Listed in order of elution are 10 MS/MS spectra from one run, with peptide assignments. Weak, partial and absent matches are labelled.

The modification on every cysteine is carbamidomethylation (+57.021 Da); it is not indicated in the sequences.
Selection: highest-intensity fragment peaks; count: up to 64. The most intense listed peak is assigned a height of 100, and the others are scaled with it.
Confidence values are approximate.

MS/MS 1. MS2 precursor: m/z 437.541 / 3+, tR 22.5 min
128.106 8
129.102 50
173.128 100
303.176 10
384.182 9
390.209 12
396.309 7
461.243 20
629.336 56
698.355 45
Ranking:
- SLGEKS(ph)PAASGAR 0.80
- S(ph)LGEKSPAASGAR 0.05
Precursor neutral mass: 1309.601 Da
Fragment annotation for the leading candidate:
| m/z | ion |
|---|---|
| 173.128 | a2 |
| 303.176 | y3 |
| 390.209 | y4 |
| 461.243 | y5 |
| 629.336 | y7 |
| 698.355 | y8-H3PO4 |

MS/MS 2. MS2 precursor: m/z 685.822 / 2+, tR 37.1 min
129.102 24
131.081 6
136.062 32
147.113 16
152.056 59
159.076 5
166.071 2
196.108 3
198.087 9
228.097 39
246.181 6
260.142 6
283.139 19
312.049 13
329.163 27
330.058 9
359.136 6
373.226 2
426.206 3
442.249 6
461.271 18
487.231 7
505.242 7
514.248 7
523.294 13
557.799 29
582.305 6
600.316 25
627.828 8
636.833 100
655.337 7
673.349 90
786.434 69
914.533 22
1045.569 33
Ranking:
- SAS(ph)MKLPDNTVK 0.99
Share of listed intensity explained: 72%; Cleavages seen: 8 of 11; Precursor neutral mass: 1369.629 Da
Fragment annotation:
| m/z | ion |
|---|---|
| 129.102 | y1-H2O |
| 131.081 | a2 |
| 147.113 | y1 |
| 159.076 | b2 |
| 228.097 | b3-H3PO4 |
| 246.181 | y2 |
| 260.142 | internal MK |
| 359.136 | b4-H3PO4 |
| 373.226 | internal MKL |
| 461.271 | y4 |
| 487.231 | b5-H3PO4 |
| 514.248 | b10-H3PO4++ |
| 523.294 | y9++ |
| 557.799 | y10-H3PO4++ |
| 600.316 | b6-H3PO4 |
| 636.833 | prec-H3PO4++ |
| 655.337 | y6-H2O |
| 673.349 | y6 |
| 786.434 | y7 |
| 914.533 | y8 |
| 1045.569 | y9 |

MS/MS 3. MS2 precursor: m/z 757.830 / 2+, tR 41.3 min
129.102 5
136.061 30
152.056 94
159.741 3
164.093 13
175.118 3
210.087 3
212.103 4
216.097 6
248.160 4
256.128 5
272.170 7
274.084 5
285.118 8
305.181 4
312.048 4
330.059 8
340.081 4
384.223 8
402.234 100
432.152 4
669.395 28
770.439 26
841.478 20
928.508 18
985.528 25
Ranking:
- TNS(ph)M(ox)GSATGPLPGTK 0.95
Share of listed intensity explained: 59%; Cleavages seen: 9 of 14; Precursor neutral mass: 1513.645 Da
Fragment annotation:
| m/z | ion |
|---|---|
| 129.102 | y1-H2O |
| 216.097 | b2 |
| 248.160 | y2 |
| 256.128 | internal TGP |
| 285.118 | b3-H3PO4 |
| 305.181 | y3 |
| 384.223 | y4-H2O |
| 402.234 | y4 |
| 432.152 | b4-H3PO4 |
| 669.395 | y7 |
| 770.439 | y8 |
| 841.478 | y9 |
| 928.508 | y10 |
| 985.528 | y11 |

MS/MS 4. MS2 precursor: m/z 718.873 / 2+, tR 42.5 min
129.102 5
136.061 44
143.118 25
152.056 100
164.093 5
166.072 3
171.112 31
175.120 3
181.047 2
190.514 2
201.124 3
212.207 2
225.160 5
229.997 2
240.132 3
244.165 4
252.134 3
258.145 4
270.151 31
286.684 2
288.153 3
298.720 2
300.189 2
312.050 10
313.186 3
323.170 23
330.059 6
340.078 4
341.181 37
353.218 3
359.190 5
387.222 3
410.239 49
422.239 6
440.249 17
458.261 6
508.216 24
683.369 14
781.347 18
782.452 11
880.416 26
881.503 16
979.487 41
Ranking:
- AVSTVVVTTAPS(ph)PK 0.99
Share of listed intensity explained: 56%; Cleavages seen: 8 of 13; Precursor neutral mass: 1435.731 Da
Fragment annotation:
| m/z | ion |
|---|---|
| 129.102 | y1-H2O |
| 143.118 | a2 |
| 171.112 | b2 |
| 201.124 | internal TV |
| 240.132 | b3-H2O |
| 244.165 | y2 |
| 258.145 | b3 |
| 288.153 | internal VST |
| 300.189 | internal TVV |
| 313.186 | y3-H3PO4 |
| 341.181 | b4-H2O |
| 359.190 | b4 |
| 387.222 | internal VSTV |
| 410.239 | y4-H3PO4 |
| 440.249 | b5-H2O |
| 458.261 | b5 |
| 508.216 | y4 |
| 683.369 | y7-H3PO4 |
| 781.347 | y7 |
| 880.416 | y8 |
| 881.503 | y9-H3PO4 |
| 979.487 | y9 |

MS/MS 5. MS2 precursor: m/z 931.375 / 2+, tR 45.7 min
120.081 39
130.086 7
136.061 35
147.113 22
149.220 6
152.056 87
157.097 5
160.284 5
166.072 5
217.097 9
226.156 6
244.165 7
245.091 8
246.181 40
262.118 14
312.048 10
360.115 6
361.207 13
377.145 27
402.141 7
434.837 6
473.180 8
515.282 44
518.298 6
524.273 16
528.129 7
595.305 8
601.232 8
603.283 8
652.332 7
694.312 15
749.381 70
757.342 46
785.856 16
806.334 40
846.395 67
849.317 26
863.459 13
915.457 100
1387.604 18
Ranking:
- FNDPSGCAPS(ph)PGAYDVK 0.99
Share of listed intensity explained: 49%; Cleavages seen: 10 of 16; Precursor neutral mass: 1860.735 Da
Fragment annotation:
| m/z | ion |
|---|---|
| 120.081 | immonium F |
| 130.086 | y1-NH3 |
| 147.113 | y1 |
| 245.091 | b2-NH3 |
| 246.181 | y2 |
| 262.118 | b2 |
| 360.115 | b3-NH3 |
| 361.207 | y3 |
| 377.145 | b3 |
| 402.141 | internal PSGC |
| 473.180 | internal PSGCA |
| 524.273 | y4 |
| 595.305 | y5 |
| 652.332 | y6 |
| 694.312 | y14-H3PO4++ |
| 749.381 | y7 |
| 849.317 | b8 |
| 915.457 | y9-H3PO4 |

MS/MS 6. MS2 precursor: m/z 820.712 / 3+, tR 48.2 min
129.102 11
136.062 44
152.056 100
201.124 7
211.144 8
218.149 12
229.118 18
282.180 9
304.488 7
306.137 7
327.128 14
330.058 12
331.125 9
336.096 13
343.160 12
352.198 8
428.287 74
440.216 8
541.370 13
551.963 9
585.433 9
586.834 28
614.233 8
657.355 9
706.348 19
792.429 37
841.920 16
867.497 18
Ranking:
- LDNTPAS(ph)PPRS(ph)PAEPNDIPIAK 0.55
- LDNT(ph)PASPPRS(ph)PAEPNDIPIAK 0.30
Precursor neutral mass: 2459.114 Da
Fragment annotation for the leading candidate:
| m/z | ion |
|---|---|
| 129.102 | y1-H2O |
| 201.124 | a2 |
| 218.149 | y2 |
| 229.118 | b2 |
| 282.180 | internal PIA |
| 327.128 | internal PND |
| 331.125 | internal DNT |
| 336.096 | internal PAS(ph) |
| 343.160 | b3 |
| 428.287 | y4 |
| 440.216 | internal PNDI |
| 541.370 | y5 |
| 792.429 | y15-H3PO4++ |
| 867.497 | y8 |

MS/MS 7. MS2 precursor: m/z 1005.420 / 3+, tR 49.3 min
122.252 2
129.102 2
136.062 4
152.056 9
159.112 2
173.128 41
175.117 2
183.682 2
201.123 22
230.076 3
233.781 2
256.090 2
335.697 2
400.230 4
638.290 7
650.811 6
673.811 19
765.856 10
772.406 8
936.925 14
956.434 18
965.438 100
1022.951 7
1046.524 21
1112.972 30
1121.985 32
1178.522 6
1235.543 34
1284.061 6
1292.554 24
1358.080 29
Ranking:
- TVMDGGLES(ph)DGPNMTENGLEDESRPQR 0.90
Share of listed intensity explained: 66%; Cleavages seen: 9 of 26; Precursor neutral mass: 3013.238 Da
Fragment annotation:
| m/z | ion |
|---|---|
| 173.128 | a2 |
| 175.117 | y1 |
| 201.123 | b2 |
| 230.076 | internal DGG |
| 400.230 | y3 |
| 650.811 | y11++ |
| 765.856 | y13++ |
| 772.406 | y6 |
| 936.925 | y16++ |
| 956.434 | y17-H2O++ |
| 965.438 | y17++ |
| 1022.951 | y18++ |
| 1121.985 | y20-H3PO4++ |
| 1178.522 | y21-H3PO4++ |
| 1235.543 | y23-H3PO4++ |

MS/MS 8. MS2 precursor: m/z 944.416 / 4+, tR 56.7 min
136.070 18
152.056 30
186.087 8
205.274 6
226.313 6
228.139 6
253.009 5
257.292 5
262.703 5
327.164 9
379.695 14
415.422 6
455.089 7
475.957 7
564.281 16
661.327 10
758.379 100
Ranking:
- GQPGNAYDGAGQPSAAYLSMSQGAVANANST(ph)PPPYER 0.20
- GQPGNAYDGAGQPSAAYLSMSQGAVANANS(ph)TPPPYER 0.10
- GQPGNAY(ph)DGAGQPSAAYLSMSQGAVANANSTPPPYER 0.05
- GQPGNAYDGAGQPSAAY(ph)LSMSQGAVANANSTPPPYER 0.05
Precursor neutral mass: 3773.635 Da
Fragment annotation for the leading candidate:
| m/z | ion |
|---|---|
| 186.087 | b2 |
| 327.164 | internal PSAA |
| 379.695 | y6++ |
| 564.281 | y4 |
| 661.327 | y5 |
| 758.379 | y6 |

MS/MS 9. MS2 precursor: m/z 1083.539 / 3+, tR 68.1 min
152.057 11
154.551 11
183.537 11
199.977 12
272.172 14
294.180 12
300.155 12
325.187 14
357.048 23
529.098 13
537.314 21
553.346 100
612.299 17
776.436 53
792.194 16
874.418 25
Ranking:
- AEVSPQVPPVSLVSGGLSPAMDGQAPGS(ph)PPALR 0.60
Precursor neutral mass: 3247.595 Da
Fragment annotation:
| m/z | ion |
|---|---|
| 294.180 | internal VPP |
| 300.155 | b3 |
| 325.187 | internal PQV |
| 553.346 | y5 |
| 612.299 | b6 |
| 776.436 | y8-H3PO4 |
| 874.418 | y8 |

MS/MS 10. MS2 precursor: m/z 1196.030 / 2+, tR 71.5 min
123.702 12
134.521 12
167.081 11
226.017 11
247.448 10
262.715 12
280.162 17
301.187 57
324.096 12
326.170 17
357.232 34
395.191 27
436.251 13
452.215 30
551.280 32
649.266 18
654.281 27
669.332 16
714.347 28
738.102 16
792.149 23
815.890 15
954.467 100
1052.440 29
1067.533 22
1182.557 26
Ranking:
- VGS(ph)PLDYSLVDLPSTNGQS(ph)PGK 0.85
Share of listed intensity explained: 59%; Cleavages seen: 4 of 21; Precursor neutral mass: 2390.045 Da
Fragment annotation:
| m/z | ion |
|---|---|
| 301.187 | y3 |
| 324.096 | b3 |
| 326.170 | internal PLD |
| 436.251 | b5-H3PO4 |
| 551.280 | b6-H3PO4 |
| 649.266 | b6 |
| 669.332 | y7-H3PO4 |
| 714.347 | b7-H3PO4 |
| 954.467 | y10-H3PO4 |
| 1052.440 | y10 |
| 1067.533 | y11-H3PO4 |
| 1182.557 | y12-H3PO4 |

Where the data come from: Derived from Homo sapiens. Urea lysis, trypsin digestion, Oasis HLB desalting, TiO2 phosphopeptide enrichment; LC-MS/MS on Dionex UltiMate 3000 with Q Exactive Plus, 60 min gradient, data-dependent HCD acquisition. Sample conditions: material: cancer cell line. The proteins were cleaved with trypsin. Source instrument: Q Exactive Plus.